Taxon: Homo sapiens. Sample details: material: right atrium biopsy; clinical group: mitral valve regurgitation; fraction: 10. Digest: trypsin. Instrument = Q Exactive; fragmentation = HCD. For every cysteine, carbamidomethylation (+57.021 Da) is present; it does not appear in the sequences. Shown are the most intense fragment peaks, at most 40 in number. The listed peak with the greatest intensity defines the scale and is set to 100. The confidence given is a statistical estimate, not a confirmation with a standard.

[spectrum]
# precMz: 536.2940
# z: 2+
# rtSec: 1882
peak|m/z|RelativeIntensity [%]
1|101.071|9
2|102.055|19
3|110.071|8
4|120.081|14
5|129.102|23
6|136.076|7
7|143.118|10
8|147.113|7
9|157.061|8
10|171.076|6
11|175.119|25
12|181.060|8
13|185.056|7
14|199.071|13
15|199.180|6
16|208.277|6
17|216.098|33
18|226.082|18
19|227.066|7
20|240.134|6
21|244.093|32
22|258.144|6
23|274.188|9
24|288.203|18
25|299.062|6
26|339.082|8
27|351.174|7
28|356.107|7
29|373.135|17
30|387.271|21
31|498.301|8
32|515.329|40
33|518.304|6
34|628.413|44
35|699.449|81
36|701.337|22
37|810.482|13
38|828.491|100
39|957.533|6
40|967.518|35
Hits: {"NEEALQVLR": "99%"}
Formula: C45H78N14O16 | Calculated monoisotopic mass: 1070.5720 Da | Mass error: +1.3 ppm | Matched intensity: 68% | Cleavages seen: 8 of 8 | Protein: Coiled-coil domain-containing protein 69 (CCDC69, A6NI79) | Protein positions: 101-109 | Neutral mass: 1070.573 Da | Order not shown by the fragments: none
Annotated peaks: 175.119 [y1]; 288.203 [y2]; 387.271 [y3]; 515.329 [y4]; 628.413 [y5]; 699.449 [y6]; 828.491 [y7]; 957.533 [y8]; 244.093 [b2]; 373.135 [b3]; 498.301 [y4-NH3]; 810.482 [y7-H2O]; 226.082 [b2-H2O]; 227.066 [b2-NH3]; 356.107 [b3-NH3]; 216.098 [a2]; 101.071 [immonium Q]; 102.055 [immonium E]